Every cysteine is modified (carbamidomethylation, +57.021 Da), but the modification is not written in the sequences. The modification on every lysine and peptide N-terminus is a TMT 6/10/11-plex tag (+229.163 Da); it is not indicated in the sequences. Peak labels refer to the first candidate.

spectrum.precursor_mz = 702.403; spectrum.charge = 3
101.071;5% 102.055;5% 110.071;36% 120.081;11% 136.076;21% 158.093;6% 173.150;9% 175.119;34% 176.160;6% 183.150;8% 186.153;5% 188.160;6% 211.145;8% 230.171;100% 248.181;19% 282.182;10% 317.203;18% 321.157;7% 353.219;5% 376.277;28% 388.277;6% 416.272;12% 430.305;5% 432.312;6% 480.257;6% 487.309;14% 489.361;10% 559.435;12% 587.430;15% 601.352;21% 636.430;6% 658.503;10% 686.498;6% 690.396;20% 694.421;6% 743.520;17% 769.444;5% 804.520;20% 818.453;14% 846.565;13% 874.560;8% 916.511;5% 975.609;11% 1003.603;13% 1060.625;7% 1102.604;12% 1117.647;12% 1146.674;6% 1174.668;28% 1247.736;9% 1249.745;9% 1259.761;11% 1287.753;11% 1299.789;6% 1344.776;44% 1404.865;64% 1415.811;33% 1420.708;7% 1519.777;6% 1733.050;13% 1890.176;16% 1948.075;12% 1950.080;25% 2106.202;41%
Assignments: y1 = 175.12; y4 = 480.26; y6 = 690.40; y8 = 818.45; y12 = 1102.60; b1 = 587.43; b2 = 686.50; b3 = 743.52; b4 = 874.56; b5 = 1003.60; b6 = 1060.63; b7 = 1117.65; b8 = 1174.67; b9 = 1287.75; b10 = 1344.78; b11 = 1415.81; y1-17 = 158.09; y2-17 = 321.16; a1 = 559.44; a2 = 658.50; a4 = 846.57; a5 = 975.61; a8 = 1146.67; a9 = 1259.76; APL internal = 282.18; APLA internal = 353.22; immonium E = 102.06; immonium Y = 136.08; tag ion = 230.17
First choice: KVGMEGGGLGAPLAAYR
Estimated confidence: confident, 99%
Could also be: none in contention
PTMs: only the fixed ones | Formula: C88[13C]8H159N23[15N]2O25S | Theoretical neutral mass: 2104.1869 Da | Matched intensity: 51% | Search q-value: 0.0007 | From protein: Homeobox protein Nkx-2.1 (NKX2-1, P43699) | Protein positions: 26-42 | Observed mass: 2104.187 Da

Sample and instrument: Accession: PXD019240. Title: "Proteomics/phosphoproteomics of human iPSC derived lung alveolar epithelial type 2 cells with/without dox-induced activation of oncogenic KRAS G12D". The analysed material came from Homo sapiens. Recorded for this sample: strain: iPSC line with NKX2-1 GFP and SFTPC tdTomato reporters; material: iPSC-derived alveolar epithelial type 2 cells; genotype: doxycycline-inducible KRAS G12D in AAVS1; extract: whole proteome; tmt mix: doxycycline vs vehicle. Protease for the digest: trypsin. Measurements were performed with Q Exactive HF-X as the instrument. Note that fragments of known charge are reported as if singly charged.